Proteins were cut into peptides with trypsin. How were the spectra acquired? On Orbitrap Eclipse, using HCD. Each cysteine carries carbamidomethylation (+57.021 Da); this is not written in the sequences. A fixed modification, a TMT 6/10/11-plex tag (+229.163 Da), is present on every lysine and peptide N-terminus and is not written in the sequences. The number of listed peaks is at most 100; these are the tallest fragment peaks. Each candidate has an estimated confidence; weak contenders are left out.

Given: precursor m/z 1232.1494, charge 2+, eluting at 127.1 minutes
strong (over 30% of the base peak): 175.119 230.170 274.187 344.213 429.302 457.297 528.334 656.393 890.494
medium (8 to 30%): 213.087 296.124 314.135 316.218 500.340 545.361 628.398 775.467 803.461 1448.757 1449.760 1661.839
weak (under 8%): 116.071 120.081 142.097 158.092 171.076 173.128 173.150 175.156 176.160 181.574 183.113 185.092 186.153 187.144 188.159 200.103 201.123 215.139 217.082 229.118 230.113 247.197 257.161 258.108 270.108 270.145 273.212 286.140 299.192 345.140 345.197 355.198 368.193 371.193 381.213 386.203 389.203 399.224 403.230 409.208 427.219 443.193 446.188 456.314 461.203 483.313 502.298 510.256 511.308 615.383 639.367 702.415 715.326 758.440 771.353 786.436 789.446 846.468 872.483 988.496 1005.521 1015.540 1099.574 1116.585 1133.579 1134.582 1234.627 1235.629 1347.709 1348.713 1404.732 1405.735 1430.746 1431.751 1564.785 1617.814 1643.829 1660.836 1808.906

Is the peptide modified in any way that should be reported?
No.

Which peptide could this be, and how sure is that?
NLAQFPDTITGADTSSLVEVR [99%]

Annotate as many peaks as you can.
120.08 = F immonium, 158.09 = y(1)-NH3, 173.13 = internal SL-CO, 175.12 = y(1), 183.11 = internal SL-H2O, 185.09 = internal PD-CO, 187.14 = internal TI-CO, 200.10 = internal AQ, 201.12 = internal SL, 213.09 = internal PD, 215.14 = internal TI, 217.08 = internal DT, 229.12 = internal VE, 230.11 = internal TGA, 230.17 = cleaved tag, 257.16 = y(2)-NH3, 274.19 = y(2), 296.12 = internal PDT-H2O, 314.14 = internal PDT, 316.22 = a(1), 344.21 = b(1), 345.14 = internal TGAD, 386.20 = y(3)-NH3, 389.20 = internal TSSL, 403.23 = y(3), 427.22 = internal PDTI, 429.30 = a(2), 457.30 = b(2), 461.20 = internal FPDT, 500.34 = a(3), 502.30 = y(4), 511.31 = b(3)-NH3, 528.33 = b(3), 615.38 = y(5), 628.40 = a(4), 639.37 = b(4)-NH3, 656.39 = b(4), 702.42 = y(6), 775.47 = a(5), 786.44 = b(5)-NH3, 789.45 = y(7), 803.46 = b(5), 872.48 = y(8)-H2O, 890.49 = y(8), 988.50 = y(9)-NH3, 1005.52 = y(9), 1015.54 = b(7), 1116.59 = b(8), 1133.58 = y(11), 1134.58 = y(11) M+1, 1234.63 = y(12), 1235.63 = y(12) M+1, 1347.71 = y(13), 1348.71 = y(13) M+1, 1430.75 = y(14)-H2O, 1431.75 = y(14)-H2O M+1, 1448.76 = y(14), 1449.76 = y(14) M+1, 1660.84 = y(16)

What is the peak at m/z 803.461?
m/z 803.461, ion b(5), the first 5 residues (NLAQF), charge 1+.

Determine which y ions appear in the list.
y1, y2, y3, y4, y5, y6, y7, y8, y9, y11, y12, y13, y14 and y16.

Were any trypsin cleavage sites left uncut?
No missed sites.

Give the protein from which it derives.
Ephrin type-A receptor 4 (Epha4, Q03137), residues 210 to 230.